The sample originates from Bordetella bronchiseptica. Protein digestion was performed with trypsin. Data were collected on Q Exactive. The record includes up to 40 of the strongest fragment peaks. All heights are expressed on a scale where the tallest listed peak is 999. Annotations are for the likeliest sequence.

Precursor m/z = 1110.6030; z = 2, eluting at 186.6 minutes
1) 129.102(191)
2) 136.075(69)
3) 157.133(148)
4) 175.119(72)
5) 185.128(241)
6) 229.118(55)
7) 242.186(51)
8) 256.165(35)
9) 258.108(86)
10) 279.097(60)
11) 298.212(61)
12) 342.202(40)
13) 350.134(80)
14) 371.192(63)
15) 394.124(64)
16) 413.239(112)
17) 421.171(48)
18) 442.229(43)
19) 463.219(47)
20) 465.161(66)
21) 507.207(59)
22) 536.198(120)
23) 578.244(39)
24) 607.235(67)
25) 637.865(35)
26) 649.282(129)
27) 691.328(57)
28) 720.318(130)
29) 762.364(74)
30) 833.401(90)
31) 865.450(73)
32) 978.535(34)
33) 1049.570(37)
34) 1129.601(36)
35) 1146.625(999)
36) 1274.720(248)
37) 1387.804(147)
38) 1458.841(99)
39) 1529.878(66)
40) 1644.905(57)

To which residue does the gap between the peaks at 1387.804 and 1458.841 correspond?
Observed difference: 71.037. Matching residue: alanine (A). Residue mass: 71.037.

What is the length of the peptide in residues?
The peptide is 21 residues long.

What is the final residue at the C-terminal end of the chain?
Arginine (R)

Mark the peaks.
175.12 = y1 +R, 865.45 = y8, 978.54 = y9 +L, 1049.57 = y10 +A, 1146.63 = y11 +P, 1274.72 = y12 +K, 637.87 = y12^2, 1387.80 = y13 +L, 1458.84 = y14 +A, 1529.88 = y15 +A, 1644.91 = y16 +D, 185.13 = b2 +AL, 298.21 = b3 +I, 413.24 = b4 +D, 691.33 = b6 +YD, 762.36 = b7 +A, 833.40 = b8 +A, 1129.60 = y11-17, 157.13 = a2, 229.12 = internal ID, 242.19 = internal LK, 256.17 = internal AAL, 258.11 = internal DAA, 279.10 = internal DY, 342.20 = internal LID, 350.13 = internal YDA, 371.19 = internal DAAL, 394.12 = internal DYD, 421.17 = internal YDAA, 465.16 = internal DYDA, 507.21 = internal IDYD, 136.08 = immonium Y

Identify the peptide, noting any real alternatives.
ALIDYDAALKPALSQAGFVTR
Conf.: 99%

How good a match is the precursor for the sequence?
Expected m/z 1110.6048; deviation -1.6 ppm.

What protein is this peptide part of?
Small ribosomal subunit protein uS9 (rpsI, Q7WFC4), residues 86 to 106.

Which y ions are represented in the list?
y1, y8, y9, y10, y11, y12, y13, y14, y15 and y16.

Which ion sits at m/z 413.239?
That peak, m/z 413.239, is b4: the first 4 residues (ALID), charge 1+.